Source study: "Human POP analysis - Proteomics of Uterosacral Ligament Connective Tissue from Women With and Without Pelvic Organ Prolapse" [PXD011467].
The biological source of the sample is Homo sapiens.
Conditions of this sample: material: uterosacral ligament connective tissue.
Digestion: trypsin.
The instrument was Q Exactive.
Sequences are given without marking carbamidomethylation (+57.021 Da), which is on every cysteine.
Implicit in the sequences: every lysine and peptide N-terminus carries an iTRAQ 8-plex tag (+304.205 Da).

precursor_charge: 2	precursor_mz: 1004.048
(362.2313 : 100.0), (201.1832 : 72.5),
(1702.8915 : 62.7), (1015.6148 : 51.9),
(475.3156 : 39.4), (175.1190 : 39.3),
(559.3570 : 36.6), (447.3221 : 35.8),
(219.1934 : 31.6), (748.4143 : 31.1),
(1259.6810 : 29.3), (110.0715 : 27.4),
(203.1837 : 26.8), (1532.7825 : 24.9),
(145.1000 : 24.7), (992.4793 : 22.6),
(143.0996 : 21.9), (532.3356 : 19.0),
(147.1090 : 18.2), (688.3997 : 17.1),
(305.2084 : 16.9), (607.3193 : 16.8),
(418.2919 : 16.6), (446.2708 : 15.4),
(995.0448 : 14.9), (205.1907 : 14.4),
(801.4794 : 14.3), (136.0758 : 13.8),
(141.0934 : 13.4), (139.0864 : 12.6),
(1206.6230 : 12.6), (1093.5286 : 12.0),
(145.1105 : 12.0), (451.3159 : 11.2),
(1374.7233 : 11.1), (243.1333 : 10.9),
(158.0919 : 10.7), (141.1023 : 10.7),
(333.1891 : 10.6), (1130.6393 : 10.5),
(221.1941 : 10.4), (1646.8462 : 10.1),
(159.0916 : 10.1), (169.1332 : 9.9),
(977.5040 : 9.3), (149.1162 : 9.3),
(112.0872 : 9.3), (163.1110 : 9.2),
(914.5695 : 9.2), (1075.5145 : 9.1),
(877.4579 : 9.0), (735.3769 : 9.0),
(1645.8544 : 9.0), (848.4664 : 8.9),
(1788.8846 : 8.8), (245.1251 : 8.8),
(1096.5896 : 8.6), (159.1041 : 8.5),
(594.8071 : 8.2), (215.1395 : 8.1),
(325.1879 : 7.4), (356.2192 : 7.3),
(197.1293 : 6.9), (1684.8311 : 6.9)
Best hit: GLGTDEDTLIEILASR - 0.99
Calculated monoisotopic mass: 2006.0839 Da; Explained intensity: 54%; Cleavages seen: 14 of 15; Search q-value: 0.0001; Precursor neutral mass: 2006.081 Da
Labelled peaks: y1 175.1190, y3 333.1891, y4 446.2708, y5 559.3570, y6 688.3997, y7 801.4794, y8 914.5695, y9 1015.6148, y10 1130.6393, y11 1259.6810, y12 1374.7233, y14 1532.7825, y15 1645.8544, b1 362.2313, b2 475.3156, b3 532.3356, b5 748.4143, b6 877.4579, b7 992.4793, b8 1093.5286, b9 1206.6230, y1-17 158.0919, y2-17 245.1251, b8-18 1075.5145, a2 447.3221, precursor-18^2 995.0448, int TL-18 197.1293, int TL 215.1395, int IE 243.1333, int LIE 356.2192, immonium R-17 112.0872, y15+i 1646.8462